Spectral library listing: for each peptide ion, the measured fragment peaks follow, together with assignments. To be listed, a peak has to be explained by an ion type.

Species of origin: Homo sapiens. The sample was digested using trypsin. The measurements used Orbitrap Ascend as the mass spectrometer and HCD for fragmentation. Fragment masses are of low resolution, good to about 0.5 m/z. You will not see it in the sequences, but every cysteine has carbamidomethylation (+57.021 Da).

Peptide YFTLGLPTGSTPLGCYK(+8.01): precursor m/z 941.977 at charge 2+
[
1) 283.1 ... 148 = a2
2) 311.1 ... 223 = b2
3) 394.2 ... 109 = b3-H2O
4) 412.2 ... 123 = b3
5) 535.2 ... 106 = y4
6) 595.0 ... 140 = y11^2
7) 677.4 ... 112 = b6-H2O
8) 745.4 ... 353 = y6
9) 846.5 ... 139 = y7
10) 990.5 ... 203 = y9
11) 1188.6 ... 999 = y11
12) 1358.7 ... 204 = y13
]
ID confidence: high

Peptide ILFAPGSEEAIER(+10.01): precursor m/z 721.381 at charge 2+
[
1) 185.0 ... 78 = y1
2) 199.2 ... 210 = a2
3) 227.1 ... 229 = b2
4) 374.2 ... 177 = b3
5) 427.2 ... 96 = y3 or b4-H2O
6) 498.2 ... 79 = y4
7) 499.2 ... 389 = y9^2
8) 900.4 ... 172 = y8
9) 997.5 ... 999 = y9
10) 998.3 ... 93 = y9 13C
11) 1068.5 ... 153 = y10
12) 1128.6 ... 219 = b11
13) 1198.6 ... 120 = y11-NH3
14) 1215.6 ... 216 = y11
]
ID confidence: high

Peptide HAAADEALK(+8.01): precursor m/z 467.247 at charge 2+
[
1) 137.1 ... 999 = y1-H2O
2) 155.2 ... 834 = y1
3) 181.0 ... 617 = a2
4) 209.1 ... 794 = b2
5) 262.1 ... 329 = b3-H2O
6) 268.1 ... 520 = y2
7) 351.1 ... 391 = b4
8) 458.3 ... 618 = parent-H2O^2
9) 595.3 ... 639 = b6
10) 638.3 ... 359 = a7
11) 666.3 ... 847 = b7
12) 725.4 ... 897 = y7
13) 796.4 ... 796 = y8
]
ID confidence: high